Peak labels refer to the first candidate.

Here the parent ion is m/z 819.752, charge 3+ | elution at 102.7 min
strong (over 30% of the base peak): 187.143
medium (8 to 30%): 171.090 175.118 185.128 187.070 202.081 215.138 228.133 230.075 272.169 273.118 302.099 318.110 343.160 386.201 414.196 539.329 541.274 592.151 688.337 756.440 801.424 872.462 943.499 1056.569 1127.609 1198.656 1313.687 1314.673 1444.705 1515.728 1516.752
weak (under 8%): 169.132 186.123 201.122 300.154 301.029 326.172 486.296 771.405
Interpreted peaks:
- 541.27: y4+
- 688.34: y5+ +F
- 801.42: y6+ +I
- 872.46: y7+ +A
- 943.50: y8+ +A
- 1056.57: y9+ +L
- 1127.61: y10+ +A
- 1198.66: y11+ +A
- 1313.69: y12+ +D
- 1444.71: y13+ +M
- 215.14: b2+ +TL
- 386.20: y3-H2O+
- 187.14: a2+
- 185.13: AL internal
- 187.07: DA internal
- 202.08: NS internal
- 228.13: LN internal
- 230.08: ND internal
- 273.12: NSA internal
- 300.15: DLA internal
- 318.11: AMD internal
- 343.16: LND internal
- 414.20: ALND internal
Suggested sequence: TLNSALNDLAMDAALAAIFHQEK (firm)
Formula: C107H173N29O35S | Matched intensity: 73% | Bond coverage: 11 of 22 | From protein: histidine kinase (NITMOv2_0569, A0A0K2G7U8) | Precursor neutral mass: 2456.234 Da | Order not fixed by the main ion series: T1-L2, N3-A10, H20-K23

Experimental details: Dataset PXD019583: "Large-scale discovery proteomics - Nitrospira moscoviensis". Sample species: Nitrospira moscoviensis. Recorded for this sample: run type: fraction series; strain: M-1; genome: NZ_CP011801.1; material: cells; medium: NOB mineral salts medium with nitrite; setting: membrane bioreactor, steady state; extract: soluble protein fraction, high pH reversed-phase fractionated; fraction: high pH fraction 7. Digest: trypsin. Instrument used: Q Exactive.